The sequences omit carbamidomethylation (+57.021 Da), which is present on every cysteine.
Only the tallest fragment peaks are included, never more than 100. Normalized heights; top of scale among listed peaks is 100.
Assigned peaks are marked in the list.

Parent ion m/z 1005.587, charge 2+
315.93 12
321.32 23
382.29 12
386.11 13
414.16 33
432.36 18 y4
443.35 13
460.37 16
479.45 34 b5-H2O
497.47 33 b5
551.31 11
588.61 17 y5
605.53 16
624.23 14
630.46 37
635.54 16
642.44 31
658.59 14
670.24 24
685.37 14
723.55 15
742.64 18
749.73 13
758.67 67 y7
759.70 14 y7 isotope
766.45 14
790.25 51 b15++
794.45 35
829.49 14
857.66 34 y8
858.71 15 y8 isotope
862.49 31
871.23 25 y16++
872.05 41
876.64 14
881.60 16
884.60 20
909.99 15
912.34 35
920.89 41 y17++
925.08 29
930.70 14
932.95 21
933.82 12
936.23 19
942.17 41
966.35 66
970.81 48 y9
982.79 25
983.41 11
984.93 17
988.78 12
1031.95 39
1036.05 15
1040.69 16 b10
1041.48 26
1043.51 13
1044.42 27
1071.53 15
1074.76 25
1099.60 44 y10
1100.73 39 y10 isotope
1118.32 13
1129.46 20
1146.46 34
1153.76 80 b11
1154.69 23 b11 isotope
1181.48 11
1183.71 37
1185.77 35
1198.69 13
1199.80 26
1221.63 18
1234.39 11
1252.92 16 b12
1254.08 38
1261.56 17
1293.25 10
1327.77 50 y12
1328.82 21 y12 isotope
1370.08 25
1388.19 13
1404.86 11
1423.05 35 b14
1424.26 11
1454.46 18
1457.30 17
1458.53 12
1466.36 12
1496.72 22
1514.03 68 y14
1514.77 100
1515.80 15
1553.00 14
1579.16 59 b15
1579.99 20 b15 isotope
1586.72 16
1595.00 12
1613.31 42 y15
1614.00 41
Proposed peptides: {"GIVKVGEEVEIVGIRPTSK": 0.99}
Modified residues: none
Formula: C89H156N24O28
Calculated mass: 2009.1521 Da
Explained intensity: 36%
Taxon: Rhizobium leguminosarum
Neutral mass: 2009.159 Da
Order not shown by the fragments: G1-I2, G6-E7, E8-V9, G13-I14, P16-K19

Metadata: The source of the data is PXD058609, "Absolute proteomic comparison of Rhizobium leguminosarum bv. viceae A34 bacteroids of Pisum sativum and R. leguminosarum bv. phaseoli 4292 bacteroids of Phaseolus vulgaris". Sample conditions: material: root nodule bacteroids. The digesting enzyme was trypsin. The fragmentation method was CID, and the measurements were made on LTQ Orbitrap. Fragments were measured at unit resolution, so match them within 0.5 m/z.